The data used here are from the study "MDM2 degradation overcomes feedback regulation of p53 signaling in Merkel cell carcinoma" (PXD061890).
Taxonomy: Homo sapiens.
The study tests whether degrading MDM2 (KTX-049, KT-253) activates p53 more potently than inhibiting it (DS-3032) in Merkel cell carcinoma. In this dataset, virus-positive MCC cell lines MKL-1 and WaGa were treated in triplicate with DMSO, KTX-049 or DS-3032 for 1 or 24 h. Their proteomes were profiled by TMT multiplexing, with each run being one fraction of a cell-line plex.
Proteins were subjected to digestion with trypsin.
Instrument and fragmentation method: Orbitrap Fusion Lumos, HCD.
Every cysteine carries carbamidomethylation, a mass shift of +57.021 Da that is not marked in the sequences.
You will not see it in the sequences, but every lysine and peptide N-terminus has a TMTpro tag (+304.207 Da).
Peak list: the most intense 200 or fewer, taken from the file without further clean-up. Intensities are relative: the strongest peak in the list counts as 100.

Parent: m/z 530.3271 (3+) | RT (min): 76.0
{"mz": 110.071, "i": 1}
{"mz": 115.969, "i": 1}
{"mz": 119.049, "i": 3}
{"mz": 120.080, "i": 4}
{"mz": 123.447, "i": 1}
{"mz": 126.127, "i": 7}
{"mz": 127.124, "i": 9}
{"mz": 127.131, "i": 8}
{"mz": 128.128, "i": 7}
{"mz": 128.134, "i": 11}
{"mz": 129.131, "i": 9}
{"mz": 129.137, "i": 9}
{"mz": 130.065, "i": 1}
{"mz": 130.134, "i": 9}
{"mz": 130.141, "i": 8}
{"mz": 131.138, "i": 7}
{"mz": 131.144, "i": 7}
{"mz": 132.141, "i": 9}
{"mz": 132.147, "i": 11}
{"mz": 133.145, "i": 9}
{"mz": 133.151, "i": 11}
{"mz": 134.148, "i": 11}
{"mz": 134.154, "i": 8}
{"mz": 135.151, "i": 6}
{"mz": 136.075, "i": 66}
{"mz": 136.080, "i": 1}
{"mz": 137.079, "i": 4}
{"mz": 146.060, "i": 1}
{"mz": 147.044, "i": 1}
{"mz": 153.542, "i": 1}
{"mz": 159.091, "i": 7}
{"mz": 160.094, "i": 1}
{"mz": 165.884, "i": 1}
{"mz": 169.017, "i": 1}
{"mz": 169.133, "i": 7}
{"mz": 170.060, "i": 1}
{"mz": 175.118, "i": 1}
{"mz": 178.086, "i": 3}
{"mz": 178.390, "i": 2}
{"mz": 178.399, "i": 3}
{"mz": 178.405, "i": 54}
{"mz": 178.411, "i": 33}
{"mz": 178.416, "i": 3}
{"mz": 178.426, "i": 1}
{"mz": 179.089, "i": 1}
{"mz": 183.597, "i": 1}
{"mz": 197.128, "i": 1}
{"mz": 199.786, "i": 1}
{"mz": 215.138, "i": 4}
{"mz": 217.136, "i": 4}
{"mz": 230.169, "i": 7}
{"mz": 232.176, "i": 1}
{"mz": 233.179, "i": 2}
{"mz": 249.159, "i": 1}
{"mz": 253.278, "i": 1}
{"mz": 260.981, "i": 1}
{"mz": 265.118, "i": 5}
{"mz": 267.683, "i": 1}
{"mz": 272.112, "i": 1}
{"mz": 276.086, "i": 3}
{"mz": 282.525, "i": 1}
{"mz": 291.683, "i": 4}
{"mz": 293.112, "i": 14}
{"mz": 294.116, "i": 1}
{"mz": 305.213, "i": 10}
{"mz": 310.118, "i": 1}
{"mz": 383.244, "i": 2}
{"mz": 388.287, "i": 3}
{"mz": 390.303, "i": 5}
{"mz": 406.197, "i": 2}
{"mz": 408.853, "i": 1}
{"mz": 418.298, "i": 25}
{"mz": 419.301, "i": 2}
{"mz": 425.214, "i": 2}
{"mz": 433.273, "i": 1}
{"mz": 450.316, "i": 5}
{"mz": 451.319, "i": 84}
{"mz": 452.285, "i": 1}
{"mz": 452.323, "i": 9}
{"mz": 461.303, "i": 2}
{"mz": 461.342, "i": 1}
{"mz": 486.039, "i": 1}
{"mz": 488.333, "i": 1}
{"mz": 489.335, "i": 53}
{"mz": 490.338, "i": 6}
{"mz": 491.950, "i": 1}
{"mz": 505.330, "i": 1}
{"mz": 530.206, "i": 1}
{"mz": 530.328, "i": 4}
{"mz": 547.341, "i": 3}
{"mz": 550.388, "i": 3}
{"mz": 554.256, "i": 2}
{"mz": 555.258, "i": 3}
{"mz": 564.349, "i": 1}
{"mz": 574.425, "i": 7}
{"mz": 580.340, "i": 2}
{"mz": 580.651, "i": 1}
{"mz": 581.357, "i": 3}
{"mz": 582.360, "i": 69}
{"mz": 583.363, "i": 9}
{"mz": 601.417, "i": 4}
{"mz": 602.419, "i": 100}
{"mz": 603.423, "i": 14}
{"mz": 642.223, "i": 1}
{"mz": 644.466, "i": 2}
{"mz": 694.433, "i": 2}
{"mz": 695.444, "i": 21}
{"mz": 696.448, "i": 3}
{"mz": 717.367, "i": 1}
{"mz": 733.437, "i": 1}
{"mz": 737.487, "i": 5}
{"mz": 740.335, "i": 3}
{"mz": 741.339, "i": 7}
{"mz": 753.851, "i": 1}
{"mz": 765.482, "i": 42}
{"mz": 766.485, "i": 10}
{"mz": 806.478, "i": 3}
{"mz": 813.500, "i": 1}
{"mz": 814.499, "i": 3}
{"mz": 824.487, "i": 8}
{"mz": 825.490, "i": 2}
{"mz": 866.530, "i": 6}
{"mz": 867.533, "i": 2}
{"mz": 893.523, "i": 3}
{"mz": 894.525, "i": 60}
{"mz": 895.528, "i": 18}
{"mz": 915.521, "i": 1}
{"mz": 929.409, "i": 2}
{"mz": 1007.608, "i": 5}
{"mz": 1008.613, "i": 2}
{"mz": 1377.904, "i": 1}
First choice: IALYELMK (0.99)
PTMs: only the fixed ones
Calculated monoisotopic mass: 1587.9555 Da
Precursor error: +2.5 ppm
Intensity explained: 78%
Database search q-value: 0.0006
Protein match: CLIP-associating protein 2 (CLASP2, O75122)
Taxon: Homo sapiens
Explained peaks:
- b3, 602.419
- y1, 451.319
- y2, 582.360
- Imm-Y, 136.075
- b5, 894.525
- b2, 489.335
- b4, 765.482
- b1, 418.298
- y3, 695.444
- b5 isotope, 895.528
- b3 isotope, 603.423
- YE internal, 293.112
- reporter ion, 134.148
- reporter ion, 132.147
- reporter ion, 128.134
- reporter ion, 133.151
- cleaved tag, 305.213
- b4 isotope, 766.485
- reporter ion, 130.134
- reporter ion, 133.145
- reporter ion, 132.141
- y2 isotope, 583.363
- reporter ion, 129.131
- y1 isotope, 452.323
- reporter ion, 129.137
- reporter ion, 127.124
- reporter ion, 130.141
- reporter ion, 127.131
- y4, 824.487
- reporter ion, 134.154
- reporter ion, 126.127
- a3, 574.425
- reporter ion, 131.138
- reporter ion, 131.144
- reporter ion, 128.128
- reporter ion, 135.151
- a5, 866.530
- b2 isotope, 490.338
- b6, 1007.608
- a1, 390.303
- a4, 737.487
- YE-28 internal, 265.118
- y2(2+), 291.683
- Imm-Y isotope, 137.079
- precursor(3+), 530.328
- y4-18, 806.478
- y3 isotope, 696.448
- b1 isotope, 419.301
- a5 isotope, 867.533
- y4 isotope, 825.490
- LYE internal, 406.197
- b6 isotope, 1008.613
- a2, 461.342
- y2-18, 564.349
- YE internal isotope, 294.116